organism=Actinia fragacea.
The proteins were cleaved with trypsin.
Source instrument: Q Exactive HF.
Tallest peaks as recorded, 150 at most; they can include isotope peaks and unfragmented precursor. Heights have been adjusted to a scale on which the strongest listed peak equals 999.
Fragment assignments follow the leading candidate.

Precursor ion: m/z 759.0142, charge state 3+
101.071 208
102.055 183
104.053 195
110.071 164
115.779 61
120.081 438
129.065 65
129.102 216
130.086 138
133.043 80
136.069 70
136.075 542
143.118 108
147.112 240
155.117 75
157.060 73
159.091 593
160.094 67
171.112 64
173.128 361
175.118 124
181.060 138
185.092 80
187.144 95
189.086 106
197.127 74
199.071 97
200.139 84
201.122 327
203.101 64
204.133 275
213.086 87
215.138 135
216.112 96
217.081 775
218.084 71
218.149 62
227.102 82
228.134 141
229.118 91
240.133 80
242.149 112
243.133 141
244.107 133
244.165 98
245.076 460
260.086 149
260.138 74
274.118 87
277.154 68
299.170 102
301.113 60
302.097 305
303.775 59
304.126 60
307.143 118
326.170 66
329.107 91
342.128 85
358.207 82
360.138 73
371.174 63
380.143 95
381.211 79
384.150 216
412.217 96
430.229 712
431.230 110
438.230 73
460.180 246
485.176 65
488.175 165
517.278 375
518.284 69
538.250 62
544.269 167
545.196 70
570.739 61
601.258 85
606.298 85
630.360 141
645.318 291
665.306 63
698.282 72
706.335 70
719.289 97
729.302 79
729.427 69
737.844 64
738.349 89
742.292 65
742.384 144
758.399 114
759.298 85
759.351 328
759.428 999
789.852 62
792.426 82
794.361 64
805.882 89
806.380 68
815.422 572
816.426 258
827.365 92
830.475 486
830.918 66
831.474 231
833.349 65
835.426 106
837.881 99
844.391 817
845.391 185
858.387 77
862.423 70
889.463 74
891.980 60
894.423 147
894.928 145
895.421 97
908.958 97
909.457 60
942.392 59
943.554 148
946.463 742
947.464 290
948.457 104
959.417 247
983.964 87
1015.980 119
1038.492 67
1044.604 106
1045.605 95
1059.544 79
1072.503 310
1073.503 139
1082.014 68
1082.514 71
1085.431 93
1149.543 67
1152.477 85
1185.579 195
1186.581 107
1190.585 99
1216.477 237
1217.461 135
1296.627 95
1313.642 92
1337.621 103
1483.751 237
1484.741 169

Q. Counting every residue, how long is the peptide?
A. 20 residues in total.

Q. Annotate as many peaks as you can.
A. y1 +K 147.112; y2 +G 204.133; y4 +PE 430.229; y5 +N 544.269; y6 +T 645.318; y8 +GL 815.422; y9 +M 946.463; y10 +I 1059.544; y11 +M 1190.585; y12 +M[Oxidation] 1337.621; y13++ +H 737.844; y15++ +AE 837.881; y16++ +L 894.423; y18++ +GW 1015.980; b2 +DE 245.076; b3 +G 302.097; b4 +W 488.175; b5 +L 601.258; b9 1085.431; b10 +M 1216.477; y1-H2O 129.102; y1-NH3 130.086; y4-H2O 412.217; y15-CH4SO++ 805.882; y16-CH4SO++ 862.423; b10-CH4SO 1152.477; a2 217.081; a4 460.180; AEHM[Oxidation] internal 485.176; imm E 102.055; imm M 104.053; imm H 110.071; imm W 159.091; imm W M+1 160.094; a2 M+1 218.084; y4 M+1 431.230; y13++ M+1 738.349; y15-CH4SO++ M+1 806.380; y8 M+1 816.426; y16++ M+1 894.928; y9 M+1 947.464

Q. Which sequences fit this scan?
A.
1. DEGWLAEHM[Oxidation]MIMGLTNPEGK 0.98